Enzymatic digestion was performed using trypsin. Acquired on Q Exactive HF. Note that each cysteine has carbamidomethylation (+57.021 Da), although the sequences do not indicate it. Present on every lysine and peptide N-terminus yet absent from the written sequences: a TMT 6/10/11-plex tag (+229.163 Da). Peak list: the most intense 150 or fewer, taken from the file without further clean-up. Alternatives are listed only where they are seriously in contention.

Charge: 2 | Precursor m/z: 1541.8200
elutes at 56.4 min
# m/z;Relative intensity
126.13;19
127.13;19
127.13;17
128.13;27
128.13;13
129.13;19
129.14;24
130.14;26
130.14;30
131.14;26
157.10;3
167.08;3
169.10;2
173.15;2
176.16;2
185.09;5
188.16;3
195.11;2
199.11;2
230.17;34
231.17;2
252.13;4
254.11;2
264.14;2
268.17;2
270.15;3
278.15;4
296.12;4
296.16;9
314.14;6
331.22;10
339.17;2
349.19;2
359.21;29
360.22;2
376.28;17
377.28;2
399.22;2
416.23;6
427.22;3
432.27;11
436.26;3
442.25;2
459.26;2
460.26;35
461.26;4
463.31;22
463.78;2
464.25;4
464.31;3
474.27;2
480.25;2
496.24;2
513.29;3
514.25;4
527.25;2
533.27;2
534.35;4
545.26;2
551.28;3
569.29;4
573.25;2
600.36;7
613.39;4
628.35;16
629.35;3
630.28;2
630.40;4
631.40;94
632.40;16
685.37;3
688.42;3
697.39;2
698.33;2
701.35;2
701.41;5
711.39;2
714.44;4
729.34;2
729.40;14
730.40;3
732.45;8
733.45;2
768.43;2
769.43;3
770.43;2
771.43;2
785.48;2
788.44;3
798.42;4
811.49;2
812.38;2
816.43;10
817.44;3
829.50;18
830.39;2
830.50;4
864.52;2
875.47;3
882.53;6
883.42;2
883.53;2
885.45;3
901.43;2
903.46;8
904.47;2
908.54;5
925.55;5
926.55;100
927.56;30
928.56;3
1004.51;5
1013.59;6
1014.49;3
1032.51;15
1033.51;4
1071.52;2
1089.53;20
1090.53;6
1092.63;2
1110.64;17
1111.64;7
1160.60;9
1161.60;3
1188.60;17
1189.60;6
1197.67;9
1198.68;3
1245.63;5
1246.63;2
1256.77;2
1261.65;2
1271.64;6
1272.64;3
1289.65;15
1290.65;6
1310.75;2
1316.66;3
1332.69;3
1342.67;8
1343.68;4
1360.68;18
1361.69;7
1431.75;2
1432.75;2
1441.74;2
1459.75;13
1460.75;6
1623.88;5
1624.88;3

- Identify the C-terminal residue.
  Lysine (K).

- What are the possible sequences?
  ETPATSSEGVTAVPSEISPSPPTPASK [0.99]

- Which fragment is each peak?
  376.28 = y1, 463.31 = y2, 534.35 = y3, 631.40 = y4, 732.45 = y5, 829.50 = y6, 926.55 = y7, 1013.59 = y8, 1110.64 = y9, 1197.67 = y10, 1310.75 = y11, 1623.88 = y14, 359.21 = b1, 460.26 = b2, 628.35 = b4, 729.40 = b5, 816.43 = b6, 903.46 = b7, 1032.51 = b8, 1089.53 = b9, 1188.60 = b10, 1289.65 = b11, 1360.68 = b12, 1459.75 = b13, 613.39 = y4-H2O, 714.44 = y5-H2O, 811.49 = y6-H2O, 908.54 = y7-H2O, 1092.63 = y9-H2O, 442.25 = b2-H2O, 711.39 = b5-H2O, 798.42 = b6-H2O, 885.45 = b7-H2O, 1014.49 = b8-H2O, 1071.52 = b9-H2O, 1271.64 = b11-H2O, 1342.67 = b12-H2O, 1441.74 = b13-H2O, 331.22 = a1, 432.27 = a2, 600.36 = a4, 701.41 = a5, 788.44 = a6, 875.47 = a7, 1004.51 = a8, 1160.60 = a10, 1261.65 = a11, 1332.69 = a12, 1431.75 = a13, 157.10 = int GV, 167.08 = int PS-H2O, 169.10 = int PA, 185.09 = int PS, 195.11 = int PP, 199.11 = int TP, 252.13 = int TPA-H2O, 268.17 = int AVP, 270.15 = int TPA, 278.15 = int PPT-H2O, 296.12 = int PSE-H2O, 296.16 = int PPT, 314.14 = int PSE, 427.22 = int PSEI, 464.25 = int PPTPA, 480.25 = int PSPPT, 514.25 = int PSEIS, 551.28 = int PPTPAS, 573.25 = int PATSSE, 230.17 = whole tag, 126.13 = tag reporter, 127.13 = tag reporter, 127.13 = tag reporter, 128.13 = tag reporter, 128.13 = tag reporter, 129.13 = tag reporter, 129.14 = tag reporter, 130.14 = tag reporter, 130.14 = tag reporter, 131.14 = tag reporter, 231.17 = whole tag iso1, 360.22 = b1 iso1, 377.28 = y1 iso1, 461.26 = b2 iso1, 464.31 = y2 iso1, 629.35 = b4 iso1, 632.40 = y4 iso1, 730.40 = b5 iso1, 733.45 = y5 iso1, 817.44 = b6 iso1, 830.50 = y6 iso1, 904.47 = b7 iso1, 927.56 = y7 iso1, 928.56 = y7 iso2, 1033.51 = b8 iso1, 1090.53 = b9 iso1, 1111.64 = y9 iso1, 1161.60 = a10 iso1, 1189.60 = b10 iso1, 1198.68 = y10 iso1, 1272.64 = b11-H2O iso1, 1290.65 = b11 iso1, 1343.68 = b12-H2O iso1, 1361.69 = b12 iso1, 1432.75 = a13 iso1, 1460.75 = b13 iso1, 1624.88 = y14 iso1

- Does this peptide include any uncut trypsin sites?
  Count: 0.